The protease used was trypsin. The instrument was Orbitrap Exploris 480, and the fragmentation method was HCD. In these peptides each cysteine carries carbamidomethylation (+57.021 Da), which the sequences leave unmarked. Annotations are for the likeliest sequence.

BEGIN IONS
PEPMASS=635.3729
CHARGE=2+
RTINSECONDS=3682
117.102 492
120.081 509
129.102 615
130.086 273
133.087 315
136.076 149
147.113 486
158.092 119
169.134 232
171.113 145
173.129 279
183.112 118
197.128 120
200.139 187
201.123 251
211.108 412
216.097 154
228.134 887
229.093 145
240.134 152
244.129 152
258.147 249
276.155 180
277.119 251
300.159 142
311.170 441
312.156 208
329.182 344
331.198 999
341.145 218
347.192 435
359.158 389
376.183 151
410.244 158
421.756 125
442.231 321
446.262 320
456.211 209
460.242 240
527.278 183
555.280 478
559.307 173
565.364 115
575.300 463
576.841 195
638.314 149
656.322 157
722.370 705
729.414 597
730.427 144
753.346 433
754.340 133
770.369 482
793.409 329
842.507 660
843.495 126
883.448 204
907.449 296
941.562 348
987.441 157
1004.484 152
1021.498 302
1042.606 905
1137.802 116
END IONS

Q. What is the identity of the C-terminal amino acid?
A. K, lysine.

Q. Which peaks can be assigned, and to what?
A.
m/z 129.102: y1-H2O+
m/z 130.086: y1-NH3+
m/z 147.113: y1+
m/z 171.113: internal LG
m/z 173.129: internal TV-CO
m/z 183.112: internal TV-H2O
m/z 200.139: a2+
m/z 201.123: internal TV
m/z 211.108: b2-NH3+
m/z 228.134: b2+
m/z 311.170: b3-H2O+
m/z 312.156: b3-NH3+
m/z 329.182: b3+
m/z 331.198: y3+
m/z 410.244: b4-H2O+
m/z 421.756: y8++
m/z 442.231: y4-H2O+
m/z 460.242: y4+
m/z 559.307: y5+
m/z 576.841: y11-H2O++
m/z 729.414: y7+
m/z 842.507: y8+
m/z 941.562: y9+
m/z 1042.606: y10+

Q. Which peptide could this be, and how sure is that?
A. VQTVLGLVEPSK (firm)
Probably mixed in: KDDPVTNLNNAFEVAEK/3 at m/z 635.32, with b2+ 244.129, y2+ 276.155, y3+ 347.192, b3+ 359.158, y4+ 446.262, b4+ 456.211, b5+ 555.280, y5+ 575.300, b6+ 656.322, y6+ 722.370, b7+ 770.369, y7+ 793.409, b8+ 883.448, y8+ 907.449, y9+ 1021.498